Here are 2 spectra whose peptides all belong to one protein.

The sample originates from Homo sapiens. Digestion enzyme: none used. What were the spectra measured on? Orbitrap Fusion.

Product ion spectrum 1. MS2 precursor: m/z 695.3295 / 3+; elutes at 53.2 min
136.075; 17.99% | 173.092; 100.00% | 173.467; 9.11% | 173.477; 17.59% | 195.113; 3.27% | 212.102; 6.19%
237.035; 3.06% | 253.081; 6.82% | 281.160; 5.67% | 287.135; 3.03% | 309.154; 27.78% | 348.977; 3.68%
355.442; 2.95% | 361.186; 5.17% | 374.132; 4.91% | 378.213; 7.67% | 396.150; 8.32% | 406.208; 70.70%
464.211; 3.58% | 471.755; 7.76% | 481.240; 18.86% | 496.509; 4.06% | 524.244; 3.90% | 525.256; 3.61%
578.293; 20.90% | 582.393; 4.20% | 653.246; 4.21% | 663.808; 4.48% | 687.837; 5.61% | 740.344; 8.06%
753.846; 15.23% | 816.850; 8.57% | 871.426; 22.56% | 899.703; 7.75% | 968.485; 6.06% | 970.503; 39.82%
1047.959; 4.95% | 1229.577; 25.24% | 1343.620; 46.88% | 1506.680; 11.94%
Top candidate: (ac)-SHEKSFLVSGDNYPPPNPG
Assignment confidence: 0.99
Other possibilities: n/a
Assigned peaks:
173.092,y2
406.208,internal-PPPN
1343.620,b12
970.503,b8
309.154,internal-PPN
1229.577,b11
871.426,b7
578.293,y6
481.240,y5
136.075,imm(Y)
753.846,b13(2+)
1506.680,b13
396.150,b3
212.102,internal-PN
374.132,internal-SGDN
663.808,b12-17(2+)
524.244,b4
464.211,y5-17
195.113,internal-PP
287.135,y3

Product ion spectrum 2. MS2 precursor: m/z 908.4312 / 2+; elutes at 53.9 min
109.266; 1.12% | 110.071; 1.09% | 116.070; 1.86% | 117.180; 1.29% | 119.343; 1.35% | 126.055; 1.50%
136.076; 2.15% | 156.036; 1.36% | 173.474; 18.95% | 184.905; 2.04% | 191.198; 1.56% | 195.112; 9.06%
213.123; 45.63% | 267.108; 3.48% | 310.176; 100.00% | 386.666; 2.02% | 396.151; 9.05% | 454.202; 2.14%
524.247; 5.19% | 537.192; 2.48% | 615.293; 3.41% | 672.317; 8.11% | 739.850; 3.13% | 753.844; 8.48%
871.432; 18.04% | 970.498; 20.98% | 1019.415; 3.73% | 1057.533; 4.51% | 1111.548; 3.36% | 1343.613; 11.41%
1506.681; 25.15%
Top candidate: (ac)-SHEKSFLVSGDNYPPP
Assignment confidence: 0.99
Other possibilities: n/a
Assigned peaks:
310.176,y3
213.123,y2
1506.681,b13
970.498,b8
871.432,b7
1343.613,b12
195.112,y2-18
396.151,b3
753.844,b13(2+)
672.317,b12(2+)
524.247,b4
1057.533,b9
267.108,b2
615.293,b11(2+)
136.076,imm(Y)
116.070,y1
110.071,imm(H)

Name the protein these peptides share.
Protein lifeguard 1 (GRINA, Q7Z429).

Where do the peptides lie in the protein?
SHEKSFLVSGDNYPPP (2-17), SHEKSFLVSGDNYPPPNPG (2-20).

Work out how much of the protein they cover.
Of the 371 residues in the protein, the peptides cover 19, or 5%.